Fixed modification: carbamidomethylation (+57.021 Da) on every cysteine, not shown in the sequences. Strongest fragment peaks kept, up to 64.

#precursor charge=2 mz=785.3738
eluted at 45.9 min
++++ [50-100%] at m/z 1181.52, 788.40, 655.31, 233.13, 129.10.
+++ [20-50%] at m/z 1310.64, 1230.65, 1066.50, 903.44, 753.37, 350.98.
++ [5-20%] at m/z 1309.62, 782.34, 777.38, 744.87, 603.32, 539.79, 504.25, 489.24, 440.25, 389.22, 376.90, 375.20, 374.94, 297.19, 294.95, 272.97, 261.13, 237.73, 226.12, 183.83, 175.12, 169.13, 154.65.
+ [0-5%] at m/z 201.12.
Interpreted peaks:
mz,ion
175.12,y1 +R
375.20,y3 +AE
489.24,y4 +N
788.40,y6 +WI
903.44,y7 +D
1066.50,y8 +Y
1181.52,y9 +D
1309.62,y10 +K
655.31,y10^2
261.13,b2 +M(+15.99)L
389.22,b3 +K
504.25,b4 +D
782.34,b6 +YD
440.25,b4-CH4SO
233.13,a2
Possible peptides:
#1 M(+15.99)LKDYDWINAER (confident, 99%)
Formula: C69H104N18O22S
Calculated mass: 1568.7293 Da
Precursor error: +2.4 ppm
Matched intensity: 60%
Bond coverage: 8 of 11
Observed mass: 1568.733 Da
Residues the ladder does not order: M1-L2, W7-I8, A10-E11

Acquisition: In terms of species, the sample is from Homo sapiens. The protease used was trypsin. Peptides were fragmented with HCD.